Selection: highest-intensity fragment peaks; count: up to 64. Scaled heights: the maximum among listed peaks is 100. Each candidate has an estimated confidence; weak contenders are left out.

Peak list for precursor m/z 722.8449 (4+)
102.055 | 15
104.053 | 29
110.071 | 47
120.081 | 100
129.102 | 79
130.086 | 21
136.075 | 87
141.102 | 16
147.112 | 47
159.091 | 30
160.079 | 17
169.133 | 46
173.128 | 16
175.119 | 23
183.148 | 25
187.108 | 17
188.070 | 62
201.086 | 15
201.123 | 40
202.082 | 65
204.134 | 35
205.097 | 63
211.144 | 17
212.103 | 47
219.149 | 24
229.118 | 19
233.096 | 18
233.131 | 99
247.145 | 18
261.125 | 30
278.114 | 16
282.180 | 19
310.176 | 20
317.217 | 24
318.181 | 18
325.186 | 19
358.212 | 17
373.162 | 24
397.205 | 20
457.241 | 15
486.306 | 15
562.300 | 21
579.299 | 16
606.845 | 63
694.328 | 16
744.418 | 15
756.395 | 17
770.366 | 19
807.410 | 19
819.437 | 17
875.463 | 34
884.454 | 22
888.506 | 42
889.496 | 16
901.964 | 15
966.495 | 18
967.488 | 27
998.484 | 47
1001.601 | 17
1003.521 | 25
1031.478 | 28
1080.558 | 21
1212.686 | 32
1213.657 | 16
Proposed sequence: M(ox)IAEVDKNNSGTIHYNEFLDMMLGK selected as M+2 85%; alternatively something unlisted 15%
Formula: C124H196N32O41S3 | Theoretical neutral mass: 2885.3398 Da | Matched intensity: 40% | Neutral mass: 2887.350 Da (M+2 peak)
Fragment assignments:
- 147.112: y(1)+
- 204.134: y(2)+
- 317.217: y(3)+
- 579.299: y(5)+
- 694.328: y(6)+
- 807.410: y(7)+
- 261.125: b(2)+
- 1031.478: b(9)+
- 129.102: y(1)-H2O+
- 130.086: y(1)-NH3+
- 187.108: y(2)-NH3+
- 397.205: b(4)-CH4SO+
- 967.488: b(9)-CH4SO+
- 233.131: a(2)+
- 457.241: internal-VDKN
- 102.055: imm(E)
- 104.053: imm(M)
- 110.071: imm(H)
- 120.081: imm(F)
- 136.075: imm(Y)

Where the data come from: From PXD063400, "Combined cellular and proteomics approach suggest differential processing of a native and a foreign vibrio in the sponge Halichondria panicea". Conditions of this sample: organism: Halichondria panicea; material: dissociated sponge cells. The peptides result from digestion with trypsin. Spectra were recorded on Q Exactive Plus using HCD fragmentation.